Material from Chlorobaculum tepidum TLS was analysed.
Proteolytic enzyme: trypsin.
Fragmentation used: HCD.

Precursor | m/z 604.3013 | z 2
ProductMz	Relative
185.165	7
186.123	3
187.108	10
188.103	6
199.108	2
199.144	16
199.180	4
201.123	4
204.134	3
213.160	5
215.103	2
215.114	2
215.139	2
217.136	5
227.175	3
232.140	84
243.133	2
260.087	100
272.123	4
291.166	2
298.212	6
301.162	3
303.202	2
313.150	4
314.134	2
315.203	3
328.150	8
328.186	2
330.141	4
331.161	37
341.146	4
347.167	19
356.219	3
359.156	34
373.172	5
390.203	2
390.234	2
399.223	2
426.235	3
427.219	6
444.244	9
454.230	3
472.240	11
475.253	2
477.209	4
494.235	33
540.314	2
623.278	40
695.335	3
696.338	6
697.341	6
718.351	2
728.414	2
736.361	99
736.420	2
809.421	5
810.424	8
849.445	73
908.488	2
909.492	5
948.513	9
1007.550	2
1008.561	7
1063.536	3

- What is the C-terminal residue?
  The residue is arginine (R).

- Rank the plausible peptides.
  #1 SGDVILEFN(deam)GR: 99%

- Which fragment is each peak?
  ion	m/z
y2	232.14
y3	347.17
y4	494.24
y5	623.28
y6	736.36
y7	849.45
y8	948.51
y9	1063.54
b3	260.09
b4	359.16
b5	472.24
y2-NH3	215.11
y3-NH3	330.14
y4-NH3	477.21
y6-H2O	718.35
b4-H2O	341.15
b5-H2O	454.23
a4	331.16
a5	444.24
internal VI-CO	185.17
internal DV-CO	187.11
internal IL-CO	199.18
internal VI	213.16
internal DV	215.10
internal LE-CO	215.14
internal IL	227.18
internal LE	243.13
internal GDV	272.12
internal DVI	328.19
internal ILE	356.22
internal LEF	390.20

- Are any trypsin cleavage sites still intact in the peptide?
  Count: 0.